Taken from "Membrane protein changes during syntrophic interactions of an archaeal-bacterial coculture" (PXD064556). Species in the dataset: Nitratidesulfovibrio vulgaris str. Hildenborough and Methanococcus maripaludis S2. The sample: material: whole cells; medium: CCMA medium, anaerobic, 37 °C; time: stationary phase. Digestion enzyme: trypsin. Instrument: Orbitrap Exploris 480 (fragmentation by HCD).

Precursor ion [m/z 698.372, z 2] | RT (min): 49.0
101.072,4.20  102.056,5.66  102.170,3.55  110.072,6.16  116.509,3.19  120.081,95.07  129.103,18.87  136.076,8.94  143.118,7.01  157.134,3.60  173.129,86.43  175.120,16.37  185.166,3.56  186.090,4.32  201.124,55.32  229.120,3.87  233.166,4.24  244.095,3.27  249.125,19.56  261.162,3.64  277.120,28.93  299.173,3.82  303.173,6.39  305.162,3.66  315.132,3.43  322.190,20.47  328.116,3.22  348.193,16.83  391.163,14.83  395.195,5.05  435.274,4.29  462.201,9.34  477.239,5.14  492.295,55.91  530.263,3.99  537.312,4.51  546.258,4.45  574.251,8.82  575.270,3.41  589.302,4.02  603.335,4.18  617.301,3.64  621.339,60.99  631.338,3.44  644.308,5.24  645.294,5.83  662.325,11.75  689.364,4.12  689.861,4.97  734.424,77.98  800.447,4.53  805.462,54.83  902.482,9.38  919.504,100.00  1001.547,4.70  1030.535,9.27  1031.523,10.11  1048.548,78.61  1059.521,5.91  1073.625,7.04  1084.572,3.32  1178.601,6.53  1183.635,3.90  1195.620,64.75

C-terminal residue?
Arginine, written R.

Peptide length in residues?
Residues: 12.

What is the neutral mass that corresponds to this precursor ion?
The m/z less the proton mass (1.00728), all multiplied by 2, is 1394.729 Da.

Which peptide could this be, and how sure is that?
1. SLFENALEGIFR | almost certain, 99%

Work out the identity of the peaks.
175.120: y1, 322.190: y2, 435.274: y3, 492.295: y4, 621.339: y5, 734.424: y6, 805.462: y7, 919.504: y8, 1048.548: y9, 1195.620: y10, 201.124: b2, 348.193: b3, 477.239: b4, 305.162: y2-NH3, 902.482: y8-NH3, 1030.535: y9-H2O, 1031.523: y9-NH3, 1178.601: y10-NH3, 589.302: y10-H2O²⁺, 574.251: b5-NH3, 644.308: b6-H2O, 645.294: b6-NH3, 173.129: a2, 689.364: parent-H2O²⁺, 689.861: parent-NH3²⁺, 186.090: internal NA, 233.166: internal LF-CO, 244.095: internal EN, 249.125: internal FE-CO, 261.162: internal LF, 277.120: internal FE, 299.173: internal NAL, 315.132: internal ENA, 391.163: internal FEN, 462.201: internal FENA, 102.056: imm. E, 120.081: imm. F